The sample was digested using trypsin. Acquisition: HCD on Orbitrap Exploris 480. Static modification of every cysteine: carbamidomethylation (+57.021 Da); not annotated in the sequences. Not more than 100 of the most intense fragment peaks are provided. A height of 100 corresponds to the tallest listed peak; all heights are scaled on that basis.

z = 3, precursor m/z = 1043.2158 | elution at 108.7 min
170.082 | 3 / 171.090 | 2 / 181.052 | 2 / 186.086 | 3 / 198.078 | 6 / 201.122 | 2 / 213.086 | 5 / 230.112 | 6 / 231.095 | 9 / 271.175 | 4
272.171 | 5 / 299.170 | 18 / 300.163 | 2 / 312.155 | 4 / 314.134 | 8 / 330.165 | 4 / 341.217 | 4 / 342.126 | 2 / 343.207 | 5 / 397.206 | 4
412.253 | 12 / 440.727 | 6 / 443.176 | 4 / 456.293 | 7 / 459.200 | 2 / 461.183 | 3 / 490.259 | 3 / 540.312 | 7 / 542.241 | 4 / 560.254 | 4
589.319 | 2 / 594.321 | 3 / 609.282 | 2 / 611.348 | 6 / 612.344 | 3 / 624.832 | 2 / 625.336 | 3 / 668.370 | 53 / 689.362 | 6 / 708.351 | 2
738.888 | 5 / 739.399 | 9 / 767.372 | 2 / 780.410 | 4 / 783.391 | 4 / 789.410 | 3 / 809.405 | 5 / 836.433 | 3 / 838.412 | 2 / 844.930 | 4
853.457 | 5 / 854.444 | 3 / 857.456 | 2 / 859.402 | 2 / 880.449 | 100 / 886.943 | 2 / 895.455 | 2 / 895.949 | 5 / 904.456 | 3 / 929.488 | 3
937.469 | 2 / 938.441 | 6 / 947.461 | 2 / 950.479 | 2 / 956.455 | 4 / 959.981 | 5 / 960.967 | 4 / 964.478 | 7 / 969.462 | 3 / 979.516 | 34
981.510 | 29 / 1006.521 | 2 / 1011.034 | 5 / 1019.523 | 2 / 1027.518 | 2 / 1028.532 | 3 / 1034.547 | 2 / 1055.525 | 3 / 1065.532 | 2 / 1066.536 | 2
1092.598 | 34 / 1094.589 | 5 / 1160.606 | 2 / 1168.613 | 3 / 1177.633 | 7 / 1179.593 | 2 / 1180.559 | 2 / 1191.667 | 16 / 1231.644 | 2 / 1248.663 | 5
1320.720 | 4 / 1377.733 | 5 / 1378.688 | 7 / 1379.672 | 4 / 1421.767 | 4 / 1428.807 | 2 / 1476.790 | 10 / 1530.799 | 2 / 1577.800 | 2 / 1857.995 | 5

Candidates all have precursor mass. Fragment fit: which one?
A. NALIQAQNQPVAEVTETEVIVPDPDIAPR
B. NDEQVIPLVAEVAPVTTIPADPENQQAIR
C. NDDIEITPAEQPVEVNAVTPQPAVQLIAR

Answer: A

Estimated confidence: 0.99
Peak identities: 880.449 is y8, 668.370 is y6, 979.516 is y9, 1092.598 is y10, 981.510 is b9, 299.170 is b3, 1191.667 is y11, 412.253 is b4, 1476.790 is b14, 739.399 is b7, 231.095 is internal TE, 456.293 is y4, 1177.633 is b11, 540.312 is b5, 964.478 is b9-NH3, 611.348 is b6, 440.727 is y8++, 1248.663 is b12, 343.207 is y3, 213.086 is internal PD, 272.171 is y2, 853.457 is b8, 1320.720 is y12, 330.165 is internal EVT, 397.206 is internal PVAE, 271.175 is a3, 1421.767 is y13, 783.391 is y7, 312.155 is internal VPD, 836.433 is b8-NH3, 461.183 is internal TETE, 490.259 is y9++, 186.086 is b2, 594.321 is b6-NH3, 609.282 is internal PDPDIA, 1065.532 is y20-NH3++, 1160.606 is b11-NH3, 1231.644 is b12-NH3, 1577.800 is b15, 201.122 is internal VT